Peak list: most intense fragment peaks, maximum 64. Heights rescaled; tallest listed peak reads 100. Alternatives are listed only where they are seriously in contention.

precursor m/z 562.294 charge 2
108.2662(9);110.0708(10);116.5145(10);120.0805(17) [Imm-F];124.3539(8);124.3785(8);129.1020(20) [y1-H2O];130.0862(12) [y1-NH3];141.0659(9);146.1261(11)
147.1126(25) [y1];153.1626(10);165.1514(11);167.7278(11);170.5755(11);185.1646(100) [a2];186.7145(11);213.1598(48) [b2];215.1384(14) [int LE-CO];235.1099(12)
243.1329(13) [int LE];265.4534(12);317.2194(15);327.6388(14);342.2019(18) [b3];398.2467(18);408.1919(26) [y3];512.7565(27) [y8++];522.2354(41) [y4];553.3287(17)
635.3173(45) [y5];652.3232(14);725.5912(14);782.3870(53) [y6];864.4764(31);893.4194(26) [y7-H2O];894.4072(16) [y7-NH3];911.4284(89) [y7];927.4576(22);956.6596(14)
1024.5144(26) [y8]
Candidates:
1. VLEFLNC[+71.0371]SK, 75%
Precursor neutral mass: 1122.573 Da

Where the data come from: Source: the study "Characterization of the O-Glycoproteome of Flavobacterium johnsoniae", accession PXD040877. Species sampled: Flavobacterium johnsoniae UW101. Experimental condition: strain: UW101; extract: SDS-PAGE gel bands, trypsin digest. The protease used was trypsin. Instrument: Orbitrap Fusion Lumos.